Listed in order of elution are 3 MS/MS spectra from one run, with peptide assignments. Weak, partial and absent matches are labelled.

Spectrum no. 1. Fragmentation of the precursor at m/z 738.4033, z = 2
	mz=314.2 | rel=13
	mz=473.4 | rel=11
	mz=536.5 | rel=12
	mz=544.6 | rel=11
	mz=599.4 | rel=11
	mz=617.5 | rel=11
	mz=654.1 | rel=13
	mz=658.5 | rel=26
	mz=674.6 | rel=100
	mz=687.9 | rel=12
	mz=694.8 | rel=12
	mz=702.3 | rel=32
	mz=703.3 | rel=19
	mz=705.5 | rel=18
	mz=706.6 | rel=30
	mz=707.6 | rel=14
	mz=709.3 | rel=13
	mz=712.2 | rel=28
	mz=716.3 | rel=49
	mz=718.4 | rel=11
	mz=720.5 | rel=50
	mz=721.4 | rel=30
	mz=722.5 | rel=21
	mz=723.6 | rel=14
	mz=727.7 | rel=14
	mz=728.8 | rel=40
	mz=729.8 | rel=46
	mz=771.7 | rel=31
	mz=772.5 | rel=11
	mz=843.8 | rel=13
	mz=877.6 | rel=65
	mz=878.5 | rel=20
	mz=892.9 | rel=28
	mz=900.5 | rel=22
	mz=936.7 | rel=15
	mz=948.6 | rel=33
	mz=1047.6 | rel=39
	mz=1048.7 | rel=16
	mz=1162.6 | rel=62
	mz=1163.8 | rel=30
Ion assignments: {"473.4": "y4", "544.6": "y5 +A", "658.5": "y6 +N", "771.7": "y7 +L", "900.5": "y8 +E", "1047.6": "y9 +F", "1162.6": "y10 +D", "674.6": "y11^2+ +K(+57.02)", "314.2": "b2 +KK(+57.02)", "705.5": "b5 +DFE", "729.8": "precursor-H2O^2+", "772.5": "y7 isotope", "1048.7": "y9 isotope", "1163.8": "y10 isotope"}
Possible identities:
1. KK(+57.02)DFELNALNAR - 0.65
2. K(+57.02)KDFELNALNAR - 0.05

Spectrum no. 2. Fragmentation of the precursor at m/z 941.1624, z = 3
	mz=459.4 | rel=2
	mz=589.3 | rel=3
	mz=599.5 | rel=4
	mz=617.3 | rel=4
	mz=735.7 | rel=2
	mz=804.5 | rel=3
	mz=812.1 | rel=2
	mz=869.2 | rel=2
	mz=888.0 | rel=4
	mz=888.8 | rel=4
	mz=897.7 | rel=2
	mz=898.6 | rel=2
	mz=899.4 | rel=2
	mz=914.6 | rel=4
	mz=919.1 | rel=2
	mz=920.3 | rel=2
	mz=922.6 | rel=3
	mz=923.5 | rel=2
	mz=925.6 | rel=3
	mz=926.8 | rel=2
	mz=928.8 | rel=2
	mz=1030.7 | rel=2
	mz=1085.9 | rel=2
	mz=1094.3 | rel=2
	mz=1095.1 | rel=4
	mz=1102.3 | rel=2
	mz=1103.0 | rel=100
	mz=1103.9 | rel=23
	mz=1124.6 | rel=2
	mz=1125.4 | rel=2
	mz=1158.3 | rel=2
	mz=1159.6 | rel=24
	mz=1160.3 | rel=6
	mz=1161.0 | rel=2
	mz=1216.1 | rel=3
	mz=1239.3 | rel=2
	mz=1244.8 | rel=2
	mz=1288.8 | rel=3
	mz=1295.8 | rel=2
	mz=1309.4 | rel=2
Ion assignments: none made
Possible identities: not identified

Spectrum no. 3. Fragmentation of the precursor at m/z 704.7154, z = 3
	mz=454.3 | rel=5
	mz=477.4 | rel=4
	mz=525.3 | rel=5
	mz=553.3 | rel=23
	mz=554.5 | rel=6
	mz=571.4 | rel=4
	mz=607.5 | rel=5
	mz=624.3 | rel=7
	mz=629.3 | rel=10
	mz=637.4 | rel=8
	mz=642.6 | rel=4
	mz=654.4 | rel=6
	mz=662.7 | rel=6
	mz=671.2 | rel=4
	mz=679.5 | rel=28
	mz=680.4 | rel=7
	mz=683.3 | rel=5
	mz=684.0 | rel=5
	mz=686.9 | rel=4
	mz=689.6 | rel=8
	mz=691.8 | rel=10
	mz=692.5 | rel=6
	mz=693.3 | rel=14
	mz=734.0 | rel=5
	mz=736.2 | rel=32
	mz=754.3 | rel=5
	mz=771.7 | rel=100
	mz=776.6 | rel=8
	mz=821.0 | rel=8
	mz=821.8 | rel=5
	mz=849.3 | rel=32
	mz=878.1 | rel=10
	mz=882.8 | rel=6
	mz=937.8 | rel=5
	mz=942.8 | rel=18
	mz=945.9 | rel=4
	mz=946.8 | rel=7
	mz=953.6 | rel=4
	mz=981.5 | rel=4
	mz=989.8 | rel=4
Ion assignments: {"629.3": "y12^2+", "679.5": "y13^2+ +T", "736.2": "y14^2+ +I", "771.7": "y15^2+ +A", "821.0": "y16^2+ +V", "878.1": "y17^2+ +N", "942.8": "y18^2+ +E", "849.3": "b16^2+", "454.3": "b4-H2O", "553.3": "b5-H2O", "624.3": "b6-H2O", "554.5": "b5-H2O isotope"}
Possible identities:
1. EVENVAITALEGLK(+57.02)GDLAGR - 0.25
2. EVENVAITALEGLKGD(+57.02)LAGR - 0.05
3. EVENVAITALE(+57.02)GLKGDLAGR - 0.05

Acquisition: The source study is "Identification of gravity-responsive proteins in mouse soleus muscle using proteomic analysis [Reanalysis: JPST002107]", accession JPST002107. The sample is from Mus musculus. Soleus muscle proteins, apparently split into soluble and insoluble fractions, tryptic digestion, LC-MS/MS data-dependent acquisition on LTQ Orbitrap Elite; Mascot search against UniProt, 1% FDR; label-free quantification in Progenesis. The peptides result from digestion with trypsin. Instrument: LTQ Orbitrap Elite, CID. The fragment scans are low resolution (about ±0.5 m/z).